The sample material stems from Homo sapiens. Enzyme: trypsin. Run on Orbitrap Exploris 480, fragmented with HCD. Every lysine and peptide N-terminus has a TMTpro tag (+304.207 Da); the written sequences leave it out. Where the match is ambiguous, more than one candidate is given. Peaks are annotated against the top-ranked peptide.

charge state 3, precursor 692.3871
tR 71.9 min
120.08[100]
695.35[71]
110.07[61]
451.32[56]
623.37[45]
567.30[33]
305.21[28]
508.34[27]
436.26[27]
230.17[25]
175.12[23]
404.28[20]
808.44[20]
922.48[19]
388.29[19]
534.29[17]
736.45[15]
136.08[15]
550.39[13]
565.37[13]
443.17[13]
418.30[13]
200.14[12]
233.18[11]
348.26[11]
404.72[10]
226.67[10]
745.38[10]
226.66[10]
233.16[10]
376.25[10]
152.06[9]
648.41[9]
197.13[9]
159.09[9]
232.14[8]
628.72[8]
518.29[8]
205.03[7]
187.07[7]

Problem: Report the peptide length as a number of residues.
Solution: 13 amino acid residues.

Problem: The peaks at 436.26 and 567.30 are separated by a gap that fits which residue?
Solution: Gap: 131.04 | Match: methionine (M) | Residue mass: 131.04

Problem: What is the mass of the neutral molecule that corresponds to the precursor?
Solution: 2074.139 Da, i.e. (m/z − 1.00728) × 3.

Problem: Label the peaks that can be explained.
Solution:
| m/z | ion |
|---|---|
| 451.32 | y1 +K |
| 508.34 | y2 +G |
| 436.26 | b1 +M |
| 567.30 | b2 +M |
| 695.35 | b3 +Q |
| 808.44 | b4 +I |
| 922.48 | b5 +N |
| 120.08 | F immonium |
| 305.21 | cleaved tag |

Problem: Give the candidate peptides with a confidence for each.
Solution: MMQINLTGFLNGK (prob. 99%)

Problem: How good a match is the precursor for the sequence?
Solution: The calculated m/z comes out at 692.3928, for an error of -8.2 ppm.

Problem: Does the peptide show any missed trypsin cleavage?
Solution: None.

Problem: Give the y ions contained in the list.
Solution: y1 and y2.